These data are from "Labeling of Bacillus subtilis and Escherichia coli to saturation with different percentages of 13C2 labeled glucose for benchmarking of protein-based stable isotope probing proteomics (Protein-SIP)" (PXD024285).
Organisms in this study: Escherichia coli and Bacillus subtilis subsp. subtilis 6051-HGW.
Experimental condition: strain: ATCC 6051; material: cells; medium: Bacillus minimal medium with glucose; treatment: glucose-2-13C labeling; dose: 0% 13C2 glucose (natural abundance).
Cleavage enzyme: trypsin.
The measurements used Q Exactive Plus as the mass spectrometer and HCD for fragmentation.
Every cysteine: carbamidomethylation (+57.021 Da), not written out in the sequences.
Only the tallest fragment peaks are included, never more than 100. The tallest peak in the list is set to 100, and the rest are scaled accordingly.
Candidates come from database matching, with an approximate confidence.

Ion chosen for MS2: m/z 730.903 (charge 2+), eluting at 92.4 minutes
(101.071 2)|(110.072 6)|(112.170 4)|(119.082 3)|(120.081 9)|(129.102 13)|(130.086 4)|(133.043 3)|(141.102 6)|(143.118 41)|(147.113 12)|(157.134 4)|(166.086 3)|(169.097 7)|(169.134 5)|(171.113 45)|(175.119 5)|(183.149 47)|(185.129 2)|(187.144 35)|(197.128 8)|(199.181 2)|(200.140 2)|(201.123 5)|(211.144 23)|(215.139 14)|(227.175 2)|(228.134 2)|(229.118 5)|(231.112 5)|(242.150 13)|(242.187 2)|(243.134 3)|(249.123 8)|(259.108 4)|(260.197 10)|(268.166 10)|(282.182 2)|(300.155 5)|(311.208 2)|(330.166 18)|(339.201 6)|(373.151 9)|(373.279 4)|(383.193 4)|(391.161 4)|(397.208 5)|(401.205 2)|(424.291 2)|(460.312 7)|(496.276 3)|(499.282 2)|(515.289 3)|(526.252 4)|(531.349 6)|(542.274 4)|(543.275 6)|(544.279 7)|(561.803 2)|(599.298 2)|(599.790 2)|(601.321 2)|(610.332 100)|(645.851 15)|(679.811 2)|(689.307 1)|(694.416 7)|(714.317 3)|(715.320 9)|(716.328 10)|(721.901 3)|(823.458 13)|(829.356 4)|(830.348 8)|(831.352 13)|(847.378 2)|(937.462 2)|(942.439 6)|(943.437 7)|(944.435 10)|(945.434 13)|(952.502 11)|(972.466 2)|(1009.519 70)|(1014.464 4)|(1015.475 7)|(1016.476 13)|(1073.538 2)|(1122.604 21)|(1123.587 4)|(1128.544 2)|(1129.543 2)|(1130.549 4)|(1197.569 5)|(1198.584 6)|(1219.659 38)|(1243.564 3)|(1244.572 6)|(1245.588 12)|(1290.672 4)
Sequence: GLAPLGEEYASILK (prob. 99%)
Modifications: none | Monoisotopic mass: 1459.7922 Da | Cleavages seen: 12 of 13 | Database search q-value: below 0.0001 | Protein match: Oligopeptidase PepF (pepF, O31605) | Residues: 395-408 | Neutral mass: 1459.791 Da
Assignments: 610.332 -> y(11)++, 1009.519 -> y(9), 183.149 -> int(PL-CO), 171.113 -> b(2), 143.118 -> a(2), 1219.659 -> y(11), 211.144 -> int(PL), 1122.604 -> y(10), 645.851 -> y(12)++, 129.102 -> y(1)-H2O, 823.458 -> y(7), 242.150 -> b(3), 147.113 -> y(1), 952.502 -> y(8), 260.197 -> y(2), 268.166 -> int(PLG), 169.097 -> int(AP), 694.416 -> y(6), 460.312 -> y(4), 141.102 -> int(AP-CO), 339.201 -> b(4), 531.349 -> y(5), 397.208 -> int(PLGE), 201.123 -> int(SI), 300.155 -> int(LGE), 130.086 -> y(1)-NH3, 526.252 -> int(PLGEE), 373.279 -> y(3), 157.134 -> int(LA-CO), 721.901 -> parent-H2O++, 282.182 -> int(LAP), 561.803 -> y(10)++, 242.187 -> y(2)-H2O, 311.208 -> a(4), 601.321 -> y(11)-H2O++, 185.129 -> int(LA), 199.181 -> int(IL-CO), 227.175 -> int(IL)